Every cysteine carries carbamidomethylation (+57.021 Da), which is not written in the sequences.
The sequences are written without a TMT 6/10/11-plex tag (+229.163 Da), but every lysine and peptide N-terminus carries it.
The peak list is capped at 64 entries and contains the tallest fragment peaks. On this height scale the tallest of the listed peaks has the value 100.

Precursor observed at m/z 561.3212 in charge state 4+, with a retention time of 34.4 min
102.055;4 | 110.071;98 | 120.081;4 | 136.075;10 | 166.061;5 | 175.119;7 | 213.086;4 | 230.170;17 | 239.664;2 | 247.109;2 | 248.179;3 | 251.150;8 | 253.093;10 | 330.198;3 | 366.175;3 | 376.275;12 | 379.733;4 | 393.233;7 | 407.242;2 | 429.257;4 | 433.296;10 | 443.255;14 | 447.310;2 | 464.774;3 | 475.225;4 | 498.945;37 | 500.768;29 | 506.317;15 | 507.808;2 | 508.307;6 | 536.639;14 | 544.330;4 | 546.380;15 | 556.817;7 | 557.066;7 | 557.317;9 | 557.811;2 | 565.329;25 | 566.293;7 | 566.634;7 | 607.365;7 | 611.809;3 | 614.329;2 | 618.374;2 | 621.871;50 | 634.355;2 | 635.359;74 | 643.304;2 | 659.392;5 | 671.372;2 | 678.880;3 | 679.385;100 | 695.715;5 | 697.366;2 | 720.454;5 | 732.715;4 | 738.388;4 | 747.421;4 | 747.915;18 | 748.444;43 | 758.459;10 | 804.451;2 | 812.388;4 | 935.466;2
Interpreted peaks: Imm-E at 102.055 | Imm-H at 110.071 | Imm-Y at 136.075 | internal PD at 213.086 | intact tag at 230.170 | internal IH at 251.150 | internal HD at 253.093 | internal IHD at 366.175 | y1 at 376.275 | y5^2 at 379.733 | b1 at 393.233 | y2 at 433.296 | b5^2 at 443.255 | y11^3 at 498.945 | b6^2 at 500.768 | b2 at 506.317 | y7^2 at 508.307 | y12^3 at 536.639 | y3 at 546.380 | precursor-H2O^4 at 556.817 | precursor-NH3^4 at 557.066 | precursor-NH3^4+i at 557.317 | y8^2 at 565.329 | a3 at 607.365 | b8^2 at 614.329 | y9^2 at 621.871 | b3 at 635.359 | y10^2 at 679.385 | y11^2 at 747.915 | b4 at 748.444 | y5 at 758.459 | y12^2 at 804.451
Potential peptides:
1) YIEIHDINTRPDLGK 99%
Formula: C95[13C]8H166N24[15N]2O29; Calculated mass: 2241.2523 Da; Precursor mass error: +1.5 ppm; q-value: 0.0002; Measured neutral mass: 2241.256 Da; Order not shown by the fragments: T9-R10, P11-D12

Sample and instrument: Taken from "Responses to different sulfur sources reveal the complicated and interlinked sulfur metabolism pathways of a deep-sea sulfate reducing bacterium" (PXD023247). The sample under study is from Oceanidesulfovibrio marinus. Experimental condition: run type: fraction series; strain: CS1; material: cells. Digested with trypsin. Acquisition: HCD on Q Exactive Plus.